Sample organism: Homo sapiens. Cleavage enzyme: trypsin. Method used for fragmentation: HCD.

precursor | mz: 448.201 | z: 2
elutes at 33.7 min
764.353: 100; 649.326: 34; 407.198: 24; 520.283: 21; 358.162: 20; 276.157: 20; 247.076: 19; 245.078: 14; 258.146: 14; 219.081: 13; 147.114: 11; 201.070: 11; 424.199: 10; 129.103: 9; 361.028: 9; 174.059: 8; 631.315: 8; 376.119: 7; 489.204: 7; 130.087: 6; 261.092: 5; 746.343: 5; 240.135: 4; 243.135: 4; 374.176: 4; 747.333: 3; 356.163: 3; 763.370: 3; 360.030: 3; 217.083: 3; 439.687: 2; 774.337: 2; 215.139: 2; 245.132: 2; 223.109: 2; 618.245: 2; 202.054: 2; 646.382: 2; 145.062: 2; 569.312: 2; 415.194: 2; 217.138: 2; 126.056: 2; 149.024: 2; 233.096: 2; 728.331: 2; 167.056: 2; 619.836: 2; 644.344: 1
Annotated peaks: y1-H2O 129.103, y1-NH3 130.087, y1 147.114, internal EL-CO 215.139, internal N(deam)E-CO 217.083, internal LM-CO 217.138, a2 219.081, internal ME-CO 233.096, internal EL 243.135, internal N(deam)E 245.078, internal LM 245.132, b2 247.076, y2-H2O 258.146, internal ME 261.092, y2 276.157, internal ELM-H2O 356.163, internal N(deam)EL 358.162, internal ELM 374.176, b3 376.119, y3 407.198, precursor-NH3++ 439.687, b4 489.204, y4 520.283, y5-H2O 631.315, y5 649.326, y6-H2O 746.343, y6-NH3 747.333, y6 764.353
Match: MN(deam)ELMEK
P(correct): 99%
Modified residues: deamidation on N2; Elemental formula: C36H62N8O14S2; Explained intensity: 83%; Protein match: HAUS augmin-like complex subunit 7 (HAUS7, Q99871); Taxon: Homo sapiens; Order taken from the database: none